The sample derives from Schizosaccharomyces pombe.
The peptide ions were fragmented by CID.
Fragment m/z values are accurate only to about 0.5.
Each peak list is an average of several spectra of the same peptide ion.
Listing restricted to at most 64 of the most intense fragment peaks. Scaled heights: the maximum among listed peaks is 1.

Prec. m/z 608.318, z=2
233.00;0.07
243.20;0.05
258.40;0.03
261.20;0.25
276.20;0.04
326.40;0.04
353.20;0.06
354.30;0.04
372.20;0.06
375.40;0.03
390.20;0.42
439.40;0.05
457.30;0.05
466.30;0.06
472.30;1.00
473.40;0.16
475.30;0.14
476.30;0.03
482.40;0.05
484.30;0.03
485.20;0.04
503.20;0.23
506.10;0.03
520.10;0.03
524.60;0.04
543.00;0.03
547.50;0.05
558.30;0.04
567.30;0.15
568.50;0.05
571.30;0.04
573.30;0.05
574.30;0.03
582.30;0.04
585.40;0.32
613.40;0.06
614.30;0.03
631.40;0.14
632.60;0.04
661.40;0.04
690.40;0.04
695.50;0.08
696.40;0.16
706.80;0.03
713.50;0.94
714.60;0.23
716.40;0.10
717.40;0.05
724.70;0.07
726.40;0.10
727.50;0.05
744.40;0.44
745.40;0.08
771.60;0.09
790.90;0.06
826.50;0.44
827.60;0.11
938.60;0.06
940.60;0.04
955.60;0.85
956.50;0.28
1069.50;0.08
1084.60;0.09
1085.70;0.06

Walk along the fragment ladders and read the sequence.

Given a precursor m/z of 608.318 and a charge of 2+, the neutral mass equals 1214.621 Da.

y ions read from the C-terminal end; the starting point is water plus a proton (19.018):
y2 276.20: +257.18 = maybe A + W, or E + K/Q, or R + T; order not shown
y3 375.40: +99.20 = V
y4 472.30: +96.90 = P
y5 585.40: +113.10 = L/I
y6 713.50: +128.10 = K/Q
y7 826.50: +113.00 = L/I
y8 955.60: +129.10 = E
y9 1084.60: +129.00 = E
End of the y ladder to MH+: 131.03 = M

b ions: N-terminus first, starting mass one proton (1.007):
b2 261.20: +260.19 = maybe E + M, or F + L/I, or L/I + M(+15.99), or P + Y; order not shown
b3 390.20: +129.00 = E
b4 503.20: +113.00 = L/I
b5 631.40: +128.20 = K/Q
b6 744.40: +113.00 = L/I
b8 940.60: +196.20 = maybe P + V; order not shown
b9 1069.50: +128.90 = E
Last b ion to MH+ minus water: 128.12 = K/Q

Answer: the peptide is MEEIQLPVEK, with calculated mass 1214.622 Da. Telling L from I or K from Q takes more than these masses.

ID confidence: 99%
Peak labels:
- 472.30: y4
- 713.50: y6
- 955.60: y8
- 826.50: y7
- 744.40: b6
- 390.20: b3
- 585.40: y5
- 956.50: y8 iso1
- 261.20: b2
- 503.20: b4
- 714.60: y6 iso1
- 696.40: y6-NH3
- 473.40: y4 iso1
- 567.30: y5-H2O
- 631.40: b5
- 475.30: a4
- 827.60: y7 iso1
- 726.40: b6-H2O
- 716.40: a6
- 1084.60: y9
- 1069.50: b9
- 695.50: y6-H2O
- 745.40: b6 iso1
- 1085.70: y9 iso1
- 938.60: y8-NH3
- 372.20: b3-H2O
- 613.40: b5-H2O
- 243.20: b2-H2O
- 276.20: y2
- 485.20: b4-H2O
- 940.60: b8
- 632.60: b5 iso1
- 375.40: y3